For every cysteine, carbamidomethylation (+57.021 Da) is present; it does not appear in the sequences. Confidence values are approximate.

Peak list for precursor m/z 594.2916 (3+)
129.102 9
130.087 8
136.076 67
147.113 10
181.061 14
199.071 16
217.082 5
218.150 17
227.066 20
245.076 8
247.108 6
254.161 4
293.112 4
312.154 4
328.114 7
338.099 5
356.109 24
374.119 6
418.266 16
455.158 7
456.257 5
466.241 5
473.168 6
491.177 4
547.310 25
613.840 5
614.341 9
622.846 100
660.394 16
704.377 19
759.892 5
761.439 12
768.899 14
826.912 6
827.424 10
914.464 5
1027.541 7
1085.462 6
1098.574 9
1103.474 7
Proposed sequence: EDEYPRETTLESLAK [firm]
Molecular formula: C76H121N19O30
Monoisotopic mass: 1779.8527 Da
Mass error: +0.2 ppm
Intensity explained: 75%
Bond coverage: 9 of 14
Measured neutral mass: 1779.853 Da
Peak identities:
m/z 129.102: y1-H2O
m/z 130.087: y1-NH3
m/z 136.076: Y immonium
m/z 147.113: y1
m/z 217.082: a2
m/z 218.150: y2
m/z 227.066: b2-H2O
m/z 245.076: b2
m/z 254.161: internal PR
m/z 293.112: internal EY
m/z 356.109: b3-H2O
m/z 374.119: b3
m/z 418.266: y4
m/z 547.310: y5
m/z 613.840: y11-H2O^2+
m/z 622.846: y11^2+
m/z 660.394: y6
m/z 704.377: y12^2+
m/z 759.892: y13-H2O^2+
m/z 761.439: y7
m/z 768.899: y13^2+
m/z 1103.474: b9-H2O

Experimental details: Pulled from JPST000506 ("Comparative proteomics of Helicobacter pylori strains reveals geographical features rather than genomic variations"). Protease used: trypsin.